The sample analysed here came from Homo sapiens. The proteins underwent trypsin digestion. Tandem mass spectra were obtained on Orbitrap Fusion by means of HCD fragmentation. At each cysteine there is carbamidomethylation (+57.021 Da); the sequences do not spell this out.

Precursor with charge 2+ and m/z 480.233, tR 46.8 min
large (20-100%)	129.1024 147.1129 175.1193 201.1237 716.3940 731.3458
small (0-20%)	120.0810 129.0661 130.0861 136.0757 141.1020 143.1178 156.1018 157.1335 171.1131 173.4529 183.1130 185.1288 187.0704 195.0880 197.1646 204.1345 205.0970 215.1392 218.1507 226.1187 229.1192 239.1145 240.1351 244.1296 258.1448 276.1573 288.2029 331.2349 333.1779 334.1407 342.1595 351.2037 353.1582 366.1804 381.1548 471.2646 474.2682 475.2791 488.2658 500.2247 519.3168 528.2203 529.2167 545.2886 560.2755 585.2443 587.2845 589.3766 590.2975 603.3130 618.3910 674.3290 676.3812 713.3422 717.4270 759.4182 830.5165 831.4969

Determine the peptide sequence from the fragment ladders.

Precursor: m/z 480.233; charge: 2+; neutral mass: 958.451 Da.

y ions read from the C-terminal end; the starting point is water plus a proton (19.018):
y1 147.1129: +128.0951 = K
y2 204.1345: +57.0216 = G
y3 351.2037: +147.0692 = F
y4 488.2658: +137.0621 = H
y5 545.2886: +57.0228 = G
y6 674.3290: +129.0404 = E
y7 731.3458: +57.0168 = G
MH+ - last y ion: 228.11 = a gap that could be D + L/I, or E + V, or M + P

Partial sequence: [228.11 Da]GEGHFGK.

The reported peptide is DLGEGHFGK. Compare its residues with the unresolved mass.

228.11: DL, 228.111 by calculation
Total: 958.451 Da calculated, 958.451 Da from the precursor.

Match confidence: 99%
Marked peaks:
120.0810	immonium F
129.1024	y1-H2O
130.0861	y1-NH3
143.1178	int LG-CO
147.1129	y1
171.1131	int LG
187.0704	int GE
195.0880	int GH
201.1237	a2
204.1345	y2
205.0970	int FG
229.1192	b2
258.1448	a3
342.1595	int GHF
351.2037	y3
366.1804	y7^2
381.1548	int GEGH
488.2658	y4
545.2886	y5
674.3290	y6
713.3422	y7-H2O
731.3458	y7